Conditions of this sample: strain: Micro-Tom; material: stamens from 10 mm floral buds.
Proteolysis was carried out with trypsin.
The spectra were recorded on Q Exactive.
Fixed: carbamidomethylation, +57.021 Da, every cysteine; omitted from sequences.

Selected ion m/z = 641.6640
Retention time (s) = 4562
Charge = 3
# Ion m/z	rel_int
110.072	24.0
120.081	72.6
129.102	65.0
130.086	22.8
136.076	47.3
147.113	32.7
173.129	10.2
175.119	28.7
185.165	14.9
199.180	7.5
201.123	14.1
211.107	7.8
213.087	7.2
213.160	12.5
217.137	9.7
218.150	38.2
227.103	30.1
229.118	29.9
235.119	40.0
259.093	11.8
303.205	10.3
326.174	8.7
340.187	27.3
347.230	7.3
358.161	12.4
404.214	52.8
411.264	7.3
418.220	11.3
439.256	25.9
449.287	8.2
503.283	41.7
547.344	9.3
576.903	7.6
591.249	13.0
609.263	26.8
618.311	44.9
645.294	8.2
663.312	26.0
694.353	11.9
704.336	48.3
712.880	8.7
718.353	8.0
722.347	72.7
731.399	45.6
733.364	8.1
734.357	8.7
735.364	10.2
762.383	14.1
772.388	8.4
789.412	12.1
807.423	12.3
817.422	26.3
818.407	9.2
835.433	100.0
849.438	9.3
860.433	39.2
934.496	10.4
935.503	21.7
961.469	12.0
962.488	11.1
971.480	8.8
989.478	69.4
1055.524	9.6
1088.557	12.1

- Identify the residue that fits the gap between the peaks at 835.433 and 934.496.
  The observed gap, 99.063, agrees with the residue mass of valine (V), 99.068.

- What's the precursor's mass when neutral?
  1921.970 Da, found by subtracting 1.00728 from the m/z and multiplying the difference by 3.

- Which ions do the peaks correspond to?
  [(147.113, "y1"), (218.150, "y2"), (404.214, "y4"), (503.283, "y5"), (618.311, "y6"), (731.399, "y7"), (860.433, "y8"), (989.478, "y9"), (1088.557, "y10"), (235.119, "b2"), (609.263, "b6"), (722.347, "b7"), (835.433, "b8"), (418.220, "b8(2+)"), (934.496, "b9"), (129.102, "y1-H2O"), (130.086, "y1-NH3"), (201.123, "y2-NH3"), (591.249, "b6-H2O"), (704.336, "b7-H2O"), (817.422, "b8-H2O"), (694.353, "a7"), (185.165, "LV-CO internal"), (211.107, "VE-H2O internal"), (213.160, "LV internal"), (229.118, "VE internal"), (259.093, "EE internal"), (358.161, "VEE internal"), (110.072, "H immonium")]

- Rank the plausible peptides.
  {"HPSAESLLVEEIDVGEAK": "99%"}

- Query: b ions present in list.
  b2, b6, b7, b8 and b9.

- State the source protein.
  tRNA-binding domain-containing protein (LOC101248684, A0A3Q7GR57), residues 242 to 259.

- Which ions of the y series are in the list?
  y1, y2, y4, y5, y6, y7, y8, y9 and y10.